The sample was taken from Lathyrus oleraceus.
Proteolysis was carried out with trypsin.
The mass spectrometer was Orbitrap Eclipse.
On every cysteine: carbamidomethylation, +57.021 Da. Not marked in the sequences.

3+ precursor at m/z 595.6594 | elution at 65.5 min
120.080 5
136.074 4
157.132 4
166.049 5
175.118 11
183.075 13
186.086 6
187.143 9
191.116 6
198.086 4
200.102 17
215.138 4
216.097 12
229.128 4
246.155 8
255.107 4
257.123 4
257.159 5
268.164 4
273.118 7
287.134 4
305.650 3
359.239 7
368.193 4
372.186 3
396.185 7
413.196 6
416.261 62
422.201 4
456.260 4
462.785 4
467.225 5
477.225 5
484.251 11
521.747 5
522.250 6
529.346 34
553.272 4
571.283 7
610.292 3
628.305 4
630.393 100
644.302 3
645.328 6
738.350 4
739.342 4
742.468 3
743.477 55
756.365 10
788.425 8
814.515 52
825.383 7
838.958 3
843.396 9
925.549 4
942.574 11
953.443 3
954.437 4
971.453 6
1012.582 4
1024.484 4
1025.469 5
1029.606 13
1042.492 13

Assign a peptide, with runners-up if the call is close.
AQGGGLSGQSQAITLGIAR - very strong, 99%

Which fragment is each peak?
630.393 [y6], 416.261 [y4], 743.477 [y7], 814.515 [y8], 529.346 [y5], 200.102 [b2], 1029.606 [y10], 1042.492 [b12], 183.075 [b2-17], 216.097 [internal-QS], 175.118 [y1], 484.251 [b6], 942.574 [y9], 756.365 [b9], 843.396 [b10], 187.143 [internal-IT-28], 246.155 [y2], 359.239 [y3], 273.118 [internal-SGQ], 825.383 [b10-18], 571.283 [b7], 971.453 [b11], 186.086 [internal-QG], 1025.469 [b12-17], 467.225 [b6-17], 198.086 [internal-QS-18], 553.272 [b7-18], 215.138 [internal-IT], 738.350 [b9-18], 462.785 [y9-18^2], 739.342 [b9-17], 925.549 [y9-17], 255.107 [internal-SGQ-18], 257.123 [b3], 1012.582 [y10-17], 287.134 [internal-SQA], 628.305 [b8], 456.260 [a6], 229.128 [a3], 1024.484 [b12-18], 610.292 [b8-18], 953.443 [b11-18]

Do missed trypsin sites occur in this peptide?
It has none.

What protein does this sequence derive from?
Small ribosomal subunit protein uS9c (KIW84_060255, A0A9D4W0X8, Pisum sativum), residues 142 to 160.